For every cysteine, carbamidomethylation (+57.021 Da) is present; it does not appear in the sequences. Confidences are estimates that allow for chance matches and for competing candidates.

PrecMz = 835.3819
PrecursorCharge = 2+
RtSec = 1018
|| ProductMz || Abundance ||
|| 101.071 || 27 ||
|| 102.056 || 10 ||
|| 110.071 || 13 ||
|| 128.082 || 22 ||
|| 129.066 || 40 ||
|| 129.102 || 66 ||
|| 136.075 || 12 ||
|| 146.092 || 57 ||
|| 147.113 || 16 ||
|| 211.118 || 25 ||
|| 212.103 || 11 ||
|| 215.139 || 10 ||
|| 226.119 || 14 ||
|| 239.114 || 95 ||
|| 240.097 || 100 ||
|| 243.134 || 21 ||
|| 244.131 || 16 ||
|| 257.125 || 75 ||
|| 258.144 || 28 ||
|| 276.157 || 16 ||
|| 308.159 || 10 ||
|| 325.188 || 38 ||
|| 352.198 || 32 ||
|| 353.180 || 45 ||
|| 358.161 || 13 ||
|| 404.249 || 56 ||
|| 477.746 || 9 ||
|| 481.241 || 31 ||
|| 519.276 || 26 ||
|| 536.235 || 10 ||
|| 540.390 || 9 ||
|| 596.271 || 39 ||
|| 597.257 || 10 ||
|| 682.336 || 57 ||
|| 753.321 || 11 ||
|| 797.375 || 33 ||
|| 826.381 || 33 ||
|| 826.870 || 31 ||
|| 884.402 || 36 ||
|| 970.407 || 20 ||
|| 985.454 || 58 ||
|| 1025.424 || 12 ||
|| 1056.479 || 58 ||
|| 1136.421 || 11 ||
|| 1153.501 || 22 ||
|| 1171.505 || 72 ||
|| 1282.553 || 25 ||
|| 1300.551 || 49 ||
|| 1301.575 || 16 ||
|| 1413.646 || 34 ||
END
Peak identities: 147.113 (y1 +K), 276.157 (y2 +E), 404.249 (y3 +K), 519.276 (y4 +D), 682.336 (y5 +Y), 797.375 (y6 +D), 884.402 (y7 +S), 985.454 (y8 +T), 1056.479 (y9 +A), 1171.505 (y10 +D), 1300.551 (y11 +E), 1413.646 (y12 +I), 257.125 (b2 +QQ), 129.102 (y1-H2O), 258.144 (y2-H2O), 1153.501 (y10-H2O), 1282.553 (y11-H2O), 239.114 (b2-H2O), 240.097 (b2-NH3), 352.198 (b3-H2O), 353.180 (b3-NH3), 481.241 (b4-H2O), 596.271 (b5-H2O), 597.257 (b5-NH3), 970.407 (b9-H2O), 753.321 (b13-H2O++), 101.071 (a1), 826.381 (precursor-H2O++), 826.870 (precursor-NH3++), 215.139 (internal-IE-CO), 243.134 (internal-IE), 244.131 (internal-DK), 358.161 (internal-IED), 536.235 (internal-YDKE), 102.056 (immonium E), 136.075 (immonium Y)
Peptide call: QQIEDATSDYDKEK, very high
Chemical formula: C69H108N18O30 | Monoisotopic mass: 1668.7479 Da | Intensity explained: 82%

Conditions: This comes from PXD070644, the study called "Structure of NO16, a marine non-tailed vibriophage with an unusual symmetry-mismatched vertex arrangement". The study covers Vibrio anguillarum and Elsinorevirus NO16. The enzyme used for digestion was trypsin. Measured on Orbitrap Exploris 240 (HCD).